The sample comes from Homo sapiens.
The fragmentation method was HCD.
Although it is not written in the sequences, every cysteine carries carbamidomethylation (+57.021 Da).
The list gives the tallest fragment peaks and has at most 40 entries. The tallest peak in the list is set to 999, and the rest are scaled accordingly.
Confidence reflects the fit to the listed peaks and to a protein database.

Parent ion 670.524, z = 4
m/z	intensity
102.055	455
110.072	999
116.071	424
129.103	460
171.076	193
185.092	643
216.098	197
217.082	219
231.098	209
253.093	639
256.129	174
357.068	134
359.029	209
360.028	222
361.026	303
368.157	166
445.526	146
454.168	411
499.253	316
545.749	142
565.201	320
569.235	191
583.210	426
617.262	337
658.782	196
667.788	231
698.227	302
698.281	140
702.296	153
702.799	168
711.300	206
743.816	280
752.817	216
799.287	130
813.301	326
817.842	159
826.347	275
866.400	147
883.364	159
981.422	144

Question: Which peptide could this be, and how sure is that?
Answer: (ac)-AAAKDTHEDHDTSTENTDESNHDP
How sure: 0.99

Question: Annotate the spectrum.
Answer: 102.055: imm. E; 110.072: imm. H; 116.071: y1; 185.092: b2; 216.098: int NT; 217.082: int DT; 231.098: y2; 253.093: int DH; 256.129: b3; 368.157: y3; 445.526: b12^3+; 454.168: int SNHD; 499.253: b5; 569.235: y5; 617.262: b11^2+; 658.782: b12-H2O^2+; 667.788: b12^2+; 698.281: y6; 702.296: b13-H2O^2+; 702.799: b13-H2O^2+ 13C; 711.300: b13^2+; 752.817: b14-H2O^2+; 813.301: y7; 817.842: b15-NH3^2+; 826.347: b15^2+; 866.400: b8; 883.364: b16^2+; 981.422: b9

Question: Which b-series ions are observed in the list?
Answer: b2, b3, b5, b8, b9, b11, b12, b13, b15 and b16.

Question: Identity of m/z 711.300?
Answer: m/z 711.300, ion b13^2+, the first 13 residues (AAAKDTHEDHDTS), charge 2+.

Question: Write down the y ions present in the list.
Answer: y1, y2, y3, y5, y6 and y7.